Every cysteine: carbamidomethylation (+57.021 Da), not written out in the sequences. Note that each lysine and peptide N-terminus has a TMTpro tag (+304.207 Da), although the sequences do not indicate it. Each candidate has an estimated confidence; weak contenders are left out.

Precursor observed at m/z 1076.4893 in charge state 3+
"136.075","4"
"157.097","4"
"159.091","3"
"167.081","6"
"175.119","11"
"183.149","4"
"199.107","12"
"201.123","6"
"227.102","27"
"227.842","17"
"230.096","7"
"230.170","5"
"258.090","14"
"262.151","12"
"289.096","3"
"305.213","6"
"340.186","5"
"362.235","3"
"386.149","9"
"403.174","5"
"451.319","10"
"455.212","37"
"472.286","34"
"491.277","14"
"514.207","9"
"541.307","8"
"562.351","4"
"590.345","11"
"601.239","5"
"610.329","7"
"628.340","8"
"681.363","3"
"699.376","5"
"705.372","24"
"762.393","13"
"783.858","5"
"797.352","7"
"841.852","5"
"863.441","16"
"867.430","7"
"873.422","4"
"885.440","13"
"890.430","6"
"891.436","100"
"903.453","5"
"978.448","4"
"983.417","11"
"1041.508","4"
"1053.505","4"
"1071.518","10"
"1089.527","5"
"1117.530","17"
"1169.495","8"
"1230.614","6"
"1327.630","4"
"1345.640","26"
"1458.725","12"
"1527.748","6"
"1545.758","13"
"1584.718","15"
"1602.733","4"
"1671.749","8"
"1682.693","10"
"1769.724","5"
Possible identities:
1) GEVDGEPELDISPCQQWGEASS(+79.97)PISR	98%
Molecular formula: C127[13C]7H209N34[15N]2O52PS
Calculated monoisotopic mass: 3226.4450 Da
Mass error: +0.3 ppm
Share of listed intensity explained: 84%
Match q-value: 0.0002
Species: Homo sapiens
Observed mass: 3226.446 Da
Residues the ladder does not order: P7-E8, P13-Q16, G18-E19, A20-S22, P23-I24
Annotation:
mz,ion
891.436,b6+
455.212,internal PELD
472.286,y4+
227.102,internal EP
1345.640,b10+
705.372,b4+
1117.530,b8+
863.441,a6+
1584.718,y14-H3PO4+
258.090,internal PC
491.277,b2+
762.393,b5+
885.440,y9-H3PO4+
1545.758,b12+
199.107,internal EP-CO
1458.725,b11+
262.151,y2+
590.345,b3+
175.119,y1+
983.417,y9+
1682.693,y14+
1071.518,y10-H3PO4+
386.149,internal PCQ
514.207,internal PCQQ
628.340,y6-H3PO4+
1169.495,y10+
541.307,y5-H3PO4+
1671.749,y15-H3PO4+
797.352,y7+
230.096,internal PC-CO
305.213,intact tag
1230.614,b9+
201.123,internal IS
1527.748,b12-H2O+
699.376,y7-H3PO4+
340.186,internal PEL
841.852,y14++
1769.724,y15+
562.351,a3+
1327.630,b10-H2O+
873.422,b6-H2O+
289.096,internal CQ
159.091,imm(W)
362.235,b1+

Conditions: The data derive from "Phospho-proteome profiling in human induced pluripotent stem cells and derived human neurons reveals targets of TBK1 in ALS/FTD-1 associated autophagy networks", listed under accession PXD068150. This one is from Homo sapiens. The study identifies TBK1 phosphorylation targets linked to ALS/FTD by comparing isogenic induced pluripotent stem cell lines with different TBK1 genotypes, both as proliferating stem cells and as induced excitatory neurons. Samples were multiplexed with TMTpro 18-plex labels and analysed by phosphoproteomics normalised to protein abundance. Conditions of this sample: method: TMTpro 18-plex, Orbitrap HCD MS2. Protease used: trypsin. Note that fragmentation was by HCD.